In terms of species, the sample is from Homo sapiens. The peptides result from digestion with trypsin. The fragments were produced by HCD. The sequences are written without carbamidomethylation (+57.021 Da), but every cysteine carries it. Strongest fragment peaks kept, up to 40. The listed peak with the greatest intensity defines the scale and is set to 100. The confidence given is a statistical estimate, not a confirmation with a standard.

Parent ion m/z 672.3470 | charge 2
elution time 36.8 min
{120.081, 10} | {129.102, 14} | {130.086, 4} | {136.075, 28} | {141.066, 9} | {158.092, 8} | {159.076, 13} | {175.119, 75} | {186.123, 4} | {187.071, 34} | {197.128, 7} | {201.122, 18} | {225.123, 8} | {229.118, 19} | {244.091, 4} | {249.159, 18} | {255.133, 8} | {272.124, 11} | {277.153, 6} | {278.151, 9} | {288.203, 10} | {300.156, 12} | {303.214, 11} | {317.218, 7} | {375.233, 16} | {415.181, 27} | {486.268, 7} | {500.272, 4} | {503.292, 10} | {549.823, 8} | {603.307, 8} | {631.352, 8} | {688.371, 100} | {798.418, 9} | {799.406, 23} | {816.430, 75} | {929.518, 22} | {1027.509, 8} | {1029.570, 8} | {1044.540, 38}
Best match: GEIDIQGQQSLR (confidence 99%)
PTMs: none | Matched intensity: 74% | From protein: Ras association domain-containing protein 8 (RASSF8, Q8NHQ8) | Species: Homo sapiens | Precursor neutral mass: 1342.679 Da | Residues the ladder does not order: G1-E2
Fragment annotation: {"y1-NH3": 158.092, "a2": 159.076, "y1": 175.119, "b2": 187.071, "internal SL": 201.122, "internal ID": 229.118, "y2": 288.203, "b3": 300.156, "y3": 375.233, "b4": 415.181, "y4-NH3": 486.268, "y4": 503.292, "y5": 631.352, "y6": 688.371, "y7-H2O": 798.418, "y7-NH3": 799.406, "y7": 816.430, "y8": 929.518, "y9-NH3": 1027.509, "y9": 1044.540}